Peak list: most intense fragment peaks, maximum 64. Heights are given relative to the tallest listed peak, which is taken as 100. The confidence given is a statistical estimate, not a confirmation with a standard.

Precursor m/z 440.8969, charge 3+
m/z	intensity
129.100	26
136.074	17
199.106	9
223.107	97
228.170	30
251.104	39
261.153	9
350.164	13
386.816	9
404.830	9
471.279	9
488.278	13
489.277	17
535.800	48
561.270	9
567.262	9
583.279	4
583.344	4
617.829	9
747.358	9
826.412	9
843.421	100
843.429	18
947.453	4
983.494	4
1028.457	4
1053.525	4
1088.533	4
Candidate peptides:
  SYVKPEENIGGK - near certain, 99%
Mods: none | Elemental formula: C58H93N15O20 | Explained intensity: 69% | Bonds covered: 6 of 11 | Protein: BAHD acyltransferase DCR (LOC101495408, A0A1S2Z0F5) | Protein's organism: Cicer arietinum
Explained peaks: 261.153 -> y(3) | 488.278 -> y(5) | 843.421 -> y(8) | 535.800 -> y(10)^2+ | 251.104 -> b(2) | 350.164 -> b(3) | 947.453 -> b(8) | 223.107 -> a(2) | 228.170 -> int. VK | 136.074 -> Imm-Y

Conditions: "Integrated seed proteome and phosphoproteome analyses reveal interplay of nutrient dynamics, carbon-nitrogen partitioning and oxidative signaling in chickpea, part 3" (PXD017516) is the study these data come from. The analysed material came from Cicer arietinum. Phosphoproteome study of chickpea seeds across three sequential developmental phases (nutrient synthesis, accumulation and utilization), spanning the photoheterotrophic developing seed to mature and germinating seeds. TiO2-enriched phosphopeptides from each phase were analysed in triplicate. Enzyme used for proteolysis: trypsin. The mass spectrometer was TripleTOF 6600.